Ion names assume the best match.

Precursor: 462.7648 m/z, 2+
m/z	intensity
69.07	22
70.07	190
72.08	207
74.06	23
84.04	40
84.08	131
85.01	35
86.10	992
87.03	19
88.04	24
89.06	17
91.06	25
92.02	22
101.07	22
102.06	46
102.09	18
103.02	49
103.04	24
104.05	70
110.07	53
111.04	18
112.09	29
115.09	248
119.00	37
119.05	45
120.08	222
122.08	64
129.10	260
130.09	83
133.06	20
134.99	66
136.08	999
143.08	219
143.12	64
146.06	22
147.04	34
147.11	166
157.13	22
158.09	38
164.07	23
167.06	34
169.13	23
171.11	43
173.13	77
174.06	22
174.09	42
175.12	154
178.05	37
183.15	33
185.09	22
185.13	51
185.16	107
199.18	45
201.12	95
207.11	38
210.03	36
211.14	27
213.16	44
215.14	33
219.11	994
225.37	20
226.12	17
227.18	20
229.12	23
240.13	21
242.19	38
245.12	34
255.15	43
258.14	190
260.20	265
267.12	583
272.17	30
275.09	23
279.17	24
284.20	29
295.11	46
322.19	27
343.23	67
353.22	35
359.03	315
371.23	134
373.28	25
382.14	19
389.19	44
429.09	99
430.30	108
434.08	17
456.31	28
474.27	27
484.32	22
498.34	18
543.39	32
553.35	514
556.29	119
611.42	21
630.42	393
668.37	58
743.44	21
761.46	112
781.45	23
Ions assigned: Imm-K-NH3 = 84.08 | Imm-L/I = 86.10 | Imm-M = 104.05 | y1-H2O = 129.10 | y1-NH3 = 130.09 | Imm-Y = 136.08 | y1 = 147.11 | int SLG-H2O = 240.13 | y2-H2O = 242.19 | int SLG = 258.14 | y2 = 260.20 | a2 = 267.12 | int LGI = 284.20 | b2 = 295.11 | int SLGI = 371.23 | y3 = 373.28 | b3 = 382.14 | int MSLG = 389.19 | y4 = 430.30 | y5 = 543.39 | y6 = 630.42 | y7-H2O = 743.44 | y7 = 761.46
Proposed peptide: YMSLGILK (confidence 99%)
Modified residues: none
Formula: C43H73N9O11S
Theoretical neutral mass: 923.5150 Da
Mass error: +0.0 ppm
Explained intensity: 46%
Backbone bonds with an ion: 7 of 7
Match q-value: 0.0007
Protein: Essential for maintenance of the cell wall protein 1 (EMW1, P42842)
Residues: 520-527
Species: Saccharomyces cerevisiae
Order taken from the database: none

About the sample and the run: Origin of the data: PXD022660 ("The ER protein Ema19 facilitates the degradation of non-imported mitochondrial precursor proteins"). Species listed for the study: Chlamydomonas reinhardtii and Saccharomyces cerevisiae. The study asks how the ER membrane protein Ema19 affects the fate of mitochondrial precursor proteins that fail to be imported in yeast. Peptides were generated by digestion with trypsin. Instrument used: Q Exactive HF. Fragment peaks have been charge-reduced to 1+ wherever their charge could be determined.